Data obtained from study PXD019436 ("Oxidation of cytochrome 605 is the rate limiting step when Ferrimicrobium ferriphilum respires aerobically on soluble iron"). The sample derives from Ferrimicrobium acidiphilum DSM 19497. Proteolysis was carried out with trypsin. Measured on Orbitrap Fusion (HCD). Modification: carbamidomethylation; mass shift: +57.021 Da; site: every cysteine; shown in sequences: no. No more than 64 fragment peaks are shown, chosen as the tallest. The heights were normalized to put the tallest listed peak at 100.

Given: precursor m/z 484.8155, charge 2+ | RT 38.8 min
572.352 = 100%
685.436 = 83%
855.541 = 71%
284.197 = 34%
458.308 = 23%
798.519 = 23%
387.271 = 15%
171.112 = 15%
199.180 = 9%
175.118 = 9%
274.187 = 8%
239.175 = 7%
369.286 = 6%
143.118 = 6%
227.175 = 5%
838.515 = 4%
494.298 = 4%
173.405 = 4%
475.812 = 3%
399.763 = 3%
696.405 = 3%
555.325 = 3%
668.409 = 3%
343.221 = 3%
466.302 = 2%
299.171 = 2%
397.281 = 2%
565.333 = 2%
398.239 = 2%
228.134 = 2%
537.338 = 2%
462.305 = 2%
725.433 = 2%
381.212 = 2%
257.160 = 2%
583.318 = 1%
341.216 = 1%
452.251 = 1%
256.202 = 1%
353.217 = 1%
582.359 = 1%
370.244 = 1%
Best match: LGLLNALVR (0.99)
Calculated monoisotopic mass: 967.6179 Da; Precursor mass error: -1.4 ppm; Share of listed intensity explained: 94%; Backbone bonds with an ion: 8 of 8; Residues whose order the peaks leave open: none
Peak annotations: 143.118: a2, 171.112: b2, 175.118: y1, 199.180: LL-CO internal, 227.175: LL internal, 228.134: LN internal, 256.202: a3, 257.160: y2-NH3, 274.187: y2, 284.197: b3, 299.171: LNA internal, 341.216: LLN internal, 343.221: y6++, 369.286: a4, 370.244: y3-NH3, 387.271: y3, 397.281: b4, 398.239: GLLN internal, 399.763: y7++, 458.308: y4, 475.812: prec-H2O++, 494.298: b5-NH3, 555.325: y5-NH3, 565.333: b6-NH3, 572.352: y5, 582.359: b6, 668.409: y6-NH3, 685.436: y6, 798.519: y7, 838.515: y8-NH3, 855.541: y8